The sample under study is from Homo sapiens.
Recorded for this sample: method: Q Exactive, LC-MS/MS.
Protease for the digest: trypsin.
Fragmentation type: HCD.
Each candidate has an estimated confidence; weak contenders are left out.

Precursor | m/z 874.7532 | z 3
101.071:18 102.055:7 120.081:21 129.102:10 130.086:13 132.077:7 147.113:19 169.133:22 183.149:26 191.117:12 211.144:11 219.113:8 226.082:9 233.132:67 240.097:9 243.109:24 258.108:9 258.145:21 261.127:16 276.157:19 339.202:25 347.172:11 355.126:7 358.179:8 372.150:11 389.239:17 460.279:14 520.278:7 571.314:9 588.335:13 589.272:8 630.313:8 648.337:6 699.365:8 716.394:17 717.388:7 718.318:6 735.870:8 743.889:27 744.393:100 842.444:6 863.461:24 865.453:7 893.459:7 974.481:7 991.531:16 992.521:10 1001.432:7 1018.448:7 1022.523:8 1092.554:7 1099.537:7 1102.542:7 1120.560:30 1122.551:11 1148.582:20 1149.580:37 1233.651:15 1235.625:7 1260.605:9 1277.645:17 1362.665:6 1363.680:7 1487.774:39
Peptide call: AFQNQENSVNQEIEQFQQAIEK - 99%
Mods: none
Calculated mass: 2621.2358 Da
Share of listed intensity explained: 38%
Protein: Structural maintenance of chromosomes protein 6 (SMC6, Q96SB8)
Position in protein: 419-440
Taxon: Homo sapiens
Peaks accounted for:
101.071 18 immonium Q
102.055 7 immonium E
120.081 21 immonium F
129.102 10 y1-H2O+
130.086 13 y1-NH3+
132.077 7 unassigned
147.113 19 y1+
169.133 22 unassigned
183.149 26 unassigned
191.117 12 a2+
211.144 11 unassigned
219.113 8 b2+
226.082 9 unassigned
233.132 67 unassigned
240.097 9 unassigned
243.109 24 unassigned
258.108 9 unassigned
258.145 21 y2-H2O+
261.127 16 unassigned
276.157 19 y2+
339.202 25 unassigned
347.172 11 b3+
355.126 7 unassigned
358.179 8 unassigned
372.150 11 NQE internal
389.239 17 y3+
460.279 14 y4+
520.278 7 unassigned
571.314 9 y5-NH3+
588.335 13 y5+
589.272 8 b5+
630.313 8 unassigned
648.337 6 unassigned
699.365 8 y6-NH3+
716.394 17 y6+
717.388 7 unassigned
718.318 6 b6+
735.870 8 unassigned
743.889 27 unassigned
744.393 100 unassigned
842.444 6 unassigned
863.461 24 y7+
865.453 7 unassigned
893.459 7 unassigned
974.481 7 y8-NH3+
991.531 16 y8+
992.521 10 unassigned
1001.432 7 b9-NH3+
1018.448 7 b9+
1022.523 8 unassigned
1092.554 7 unassigned
1099.537 7 unassigned
1102.542 7 y9-H2O+
1120.560 30 y9+
1122.551 11 unassigned
1148.582 20 unassigned
1149.580 37 unassigned
1233.651 15 y10+
1235.625 7 unassigned
1260.605 9 unassigned
1277.645 17 unassigned
1362.665 6 unassigned
1363.680 7 unassigned
1487.774 39 unassigned